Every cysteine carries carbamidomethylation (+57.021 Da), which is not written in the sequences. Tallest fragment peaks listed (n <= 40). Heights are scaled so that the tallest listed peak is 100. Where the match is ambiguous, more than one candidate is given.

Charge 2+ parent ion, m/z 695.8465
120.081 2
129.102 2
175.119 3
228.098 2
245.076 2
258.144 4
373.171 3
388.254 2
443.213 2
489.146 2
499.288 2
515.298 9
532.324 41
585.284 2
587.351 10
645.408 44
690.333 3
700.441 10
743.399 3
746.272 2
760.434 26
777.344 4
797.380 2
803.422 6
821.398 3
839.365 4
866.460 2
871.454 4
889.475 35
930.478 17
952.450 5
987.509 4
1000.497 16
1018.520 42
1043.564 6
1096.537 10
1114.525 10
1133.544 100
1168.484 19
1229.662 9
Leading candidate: SGIDEEDIPLFR
Est. probability: 99%
Mods: none | Elemental formula: C61H95N15O22 | Calculated mass: 1389.6776 Da | Mass error: +0.6 ppm | Intensity explained: 66% | Stretches of unproven order: S1-I3, P9-F11
Fragment assignments: imm(F) 120.081, y1 175.119, internal-DE 245.076, b3 258.144, b4 373.171, internal-DEED 489.146, y4-NH3 515.298, y4 532.324, y5 645.408, y6 760.434, y7 889.475, y8 1018.520, y9 1133.544

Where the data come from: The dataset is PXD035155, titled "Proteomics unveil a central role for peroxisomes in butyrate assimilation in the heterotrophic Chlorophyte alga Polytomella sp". The sample was prepared from Polytomella sp. SAG 198.80. Experimental condition: strain: SAG 198.80; material: cells; medium: HBP medium with butyrate (1 gC/L); time: exponential growth phase. The peptides come from proteins digested with trypsin. Acquisition was done on Q Exactive HF.